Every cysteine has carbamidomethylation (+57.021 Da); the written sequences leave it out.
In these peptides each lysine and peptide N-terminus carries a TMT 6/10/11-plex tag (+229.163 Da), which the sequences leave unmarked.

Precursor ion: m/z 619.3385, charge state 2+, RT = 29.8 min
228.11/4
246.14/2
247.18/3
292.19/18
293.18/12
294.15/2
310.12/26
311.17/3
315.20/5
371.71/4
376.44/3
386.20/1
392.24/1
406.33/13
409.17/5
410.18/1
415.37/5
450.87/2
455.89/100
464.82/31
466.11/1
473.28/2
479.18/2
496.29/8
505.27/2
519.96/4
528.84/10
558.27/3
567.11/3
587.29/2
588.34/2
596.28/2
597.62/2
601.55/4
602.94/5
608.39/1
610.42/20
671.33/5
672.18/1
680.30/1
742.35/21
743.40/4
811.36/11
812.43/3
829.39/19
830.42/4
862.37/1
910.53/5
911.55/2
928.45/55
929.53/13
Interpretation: AEQLASVQY (prob. 0.99)
Precursor mass error: +5.8 ppm; Share of listed intensity explained: 48%; Bond coverage: 5 of 8; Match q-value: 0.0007; Taxon: Homo sapiens; Residues the ladder does not order: A1-Q3, Q8-Y9
Assigned peaks:
228.11/4 ?
246.14/2 ?
247.18/3 ?
292.19/18 y2-H2O
293.18/12 ?
294.15/2 ?
310.12/26 y2
311.17/3 ?
315.20/5 ?
371.71/4 ?
376.44/3 ?
386.20/1 ?
392.24/1 ?
406.33/13 ?
409.17/5 y3
410.18/1 y3 isotope
415.37/5 ?
450.87/2 ?
455.89/100 ?
464.82/31 ?
466.11/1 ?
473.28/2 ?
479.18/2 y4-NH3
496.29/8 y4
505.27/2 ?
519.96/4 ?
528.84/10 ?
558.27/3 b3
567.11/3 ?
587.29/2 ?
588.34/2 ?
596.28/2 ?
597.62/2 ?
601.55/4 ?
602.94/5 ?
608.39/1 ?
610.42/20 prec-H2O++
671.33/5 b4
672.18/1 b4 isotope
680.30/1 ?
742.35/21 b5
743.40/4 b5 isotope
811.36/11 b6-H2O
812.43/3 ?
829.39/19 b6
830.42/4 b6 isotope
862.37/1 ?
910.53/5 b7-H2O
911.55/2 ?
928.45/55 b7
929.53/13 b7 isotope

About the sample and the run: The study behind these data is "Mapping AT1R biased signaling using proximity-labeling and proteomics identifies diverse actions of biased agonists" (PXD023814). The sample was prepared from Homo sapiens. Sample conditions: material: cells (streptavidin-enriched proximity-labeled proteins); genotype: doxycycline-inducible AT1R-APEX overexpression; extract: biotin-streptavidin enrichment; method: TMT multiplexed labeling, Orbitrap. The digesting enzyme was trypsin. How were the ions fragmented? By CID. Fragments were measured at unit resolution, so match them within 0.5 m/z.